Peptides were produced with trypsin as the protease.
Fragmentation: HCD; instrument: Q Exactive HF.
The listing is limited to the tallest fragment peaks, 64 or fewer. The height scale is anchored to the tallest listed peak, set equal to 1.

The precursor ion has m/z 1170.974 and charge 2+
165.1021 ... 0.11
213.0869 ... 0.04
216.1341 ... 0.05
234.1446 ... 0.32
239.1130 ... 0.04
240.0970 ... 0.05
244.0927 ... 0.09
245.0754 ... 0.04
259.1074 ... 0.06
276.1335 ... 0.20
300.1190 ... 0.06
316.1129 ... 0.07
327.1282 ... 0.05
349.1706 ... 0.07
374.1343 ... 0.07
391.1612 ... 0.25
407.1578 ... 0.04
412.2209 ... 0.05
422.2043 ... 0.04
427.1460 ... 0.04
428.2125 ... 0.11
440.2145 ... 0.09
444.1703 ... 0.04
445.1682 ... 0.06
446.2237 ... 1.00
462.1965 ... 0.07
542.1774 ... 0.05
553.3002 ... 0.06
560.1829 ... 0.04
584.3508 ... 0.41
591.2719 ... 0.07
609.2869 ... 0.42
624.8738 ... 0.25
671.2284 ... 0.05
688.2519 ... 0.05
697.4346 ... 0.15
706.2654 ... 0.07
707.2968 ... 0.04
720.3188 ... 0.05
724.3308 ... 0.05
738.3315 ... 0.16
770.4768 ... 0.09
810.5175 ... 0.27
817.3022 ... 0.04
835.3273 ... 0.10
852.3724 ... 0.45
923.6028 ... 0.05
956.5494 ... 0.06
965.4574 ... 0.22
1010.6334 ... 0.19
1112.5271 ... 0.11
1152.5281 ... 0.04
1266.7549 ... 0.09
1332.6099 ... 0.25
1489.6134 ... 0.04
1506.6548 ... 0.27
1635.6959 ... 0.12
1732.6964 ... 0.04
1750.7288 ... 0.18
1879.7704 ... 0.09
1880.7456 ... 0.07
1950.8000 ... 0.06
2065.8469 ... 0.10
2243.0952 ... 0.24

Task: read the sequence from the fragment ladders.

Taking the precursor at m/z 1170.974 with its charge of 2+, we get a neutral mass of 2339.933 Da.

Start at 19.018 (water plus a proton) and follow the y series from the C-terminus:
y2 234.1446: +215.1268 = possibly K + S
y3 349.1706: +115.0260 = D
y4 446.2237: +97.0531 = P
y5 609.2869: +163.0632 = Y
y6 738.3315: +129.0446 = E
y7 852.3724: +114.0409 = N
y8 965.4574: +113.0850 = L/I
y9 1112.5271: +147.0697 = F
y11 1332.6099: +220.0828 = possibly G + Y
y? 1506.6548: +174.0449 = a gap consistent with S + S
y? 1635.6959: +129.0411 = E
y? 1750.7288: +115.0329 = D
y? 1879.7704: +129.0416 = E
y? 1950.8000: +71.0296 = A
y? 2065.8469: +115.0469 = D
MH+ exceeds the last y ion by 275.09, corresponding to possibly M(+15.99) + Q

Reading from the N-terminal end, the b series starts at a proton (1.007):
b2 276.1335: +275.1262 = possibly F + Q, or K + M(+15.99)
b3 391.1612: +115.0277 = D
b4 462.1965: +71.0353 = A
b6 706.2654: +244.0689 = possibly D + E, or M(+15.99) + P
b? 1732.6964: +1026.4310 = residues left unassigned

Combined: [gap 275.1262]DAEDE[gap 174.0449][gap 220.0828]FLNEYPD[gap 215.1268]. These steps give only the mass of each gap. Mass does not tell L from I, so L stands for either.

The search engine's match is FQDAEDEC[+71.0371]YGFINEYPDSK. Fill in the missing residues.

FQ weighs 275.127, for the gap of 275.1262.
C[+71.0371] weighs 174.046, for the gap of 174.0449.
YG weighs 220.085, for the gap of 220.0828.
SK weighs 215.127, for the gap of 215.1268.
The peptide's calculated mass is 2339.953 Da.

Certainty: fairly high, 90%
Annotated peaks: 234.1446 (y2), 349.1706 (y3), 446.2237 (y4), 609.2869 (y5), 738.3315 (y6), 852.3724 (y7), 965.4574 (y8), 1112.5271 (y9), 1332.6099 (y11), 1506.6548 (y12), 1635.6959 (y13), 1750.7288 (y14), 1879.7704 (y15), 1950.8000 (y16), 2065.8469 (y17), 276.1335 (b2), 391.1612 (b3), 462.1965 (b4), 706.2654 (b6), 1732.6964 (b14), 216.1341 (y2-H2O), 428.2125 (y4-H2O), 591.2719 (y5-H2O), 720.3188 (y6-H2O), 1152.5281 (y10-NH3), 259.1074 (b2-NH3), 374.1343 (b3-NH3), 445.1682 (b4-NH3), 688.2519 (b6-H2O), 817.3022 (b7-H2O), 213.0869 (int. PD), 244.0927 (int. QD), 245.0754 (int. ED), 300.1190 (int. PDS), 316.1129 (int. DAE), 407.1578 (int. NEY), 444.1703 (int. QDAE)